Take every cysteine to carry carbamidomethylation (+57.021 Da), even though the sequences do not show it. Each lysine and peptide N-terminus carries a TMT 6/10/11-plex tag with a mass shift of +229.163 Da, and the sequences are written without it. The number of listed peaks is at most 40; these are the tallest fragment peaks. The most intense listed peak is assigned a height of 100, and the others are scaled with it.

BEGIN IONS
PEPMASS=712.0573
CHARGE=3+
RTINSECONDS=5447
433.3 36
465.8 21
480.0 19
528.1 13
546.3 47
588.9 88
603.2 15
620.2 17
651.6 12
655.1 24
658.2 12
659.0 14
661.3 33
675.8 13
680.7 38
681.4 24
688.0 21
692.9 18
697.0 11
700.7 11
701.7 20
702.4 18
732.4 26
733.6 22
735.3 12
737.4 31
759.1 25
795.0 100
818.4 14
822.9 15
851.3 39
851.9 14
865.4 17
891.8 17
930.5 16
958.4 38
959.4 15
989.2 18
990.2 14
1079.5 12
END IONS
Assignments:
y(2): 433.3
b(6)++: 480.0
b(7)++: 528.1
y(3): 546.3
y(9)++: 588.9
b(9)++: 620.2
y(4): 661.3
b(10)-H2O++: 692.9
b(10)++: 701.7
y(5): 732.4
b(11)++: 737.4
b(12)++: 795.0
b(13)++: 851.3
a(6): 930.5
b(6): 958.4
b(6) isotope: 959.4
y(8): 1079.5
First choice: ARPMCIPPSYADLGK (high)
Modified residues: only the fixed ones; Formula: C89[13C]8H158N22[15N]2O25S2; Monoisotopic mass: 2133.1480 Da; Error: +0.9 ppm; Bond coverage: 7 of 14; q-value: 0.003; Source protein: Non-selective voltage-gated ion channel VDAC2 (VDAC2, P45880); Residues: 9-23; Precursor neutral mass: 2133.150 Da; Termini: one end was not made by the enzyme

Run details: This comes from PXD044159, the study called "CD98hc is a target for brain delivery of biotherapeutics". This one is from Homo sapiens. Proteolysis: trypsin. The instrument in this experiment was Orbitrap Fusion; ions were fragmented by CID. Fragment masses are of low resolution, good to about 0.5 m/z.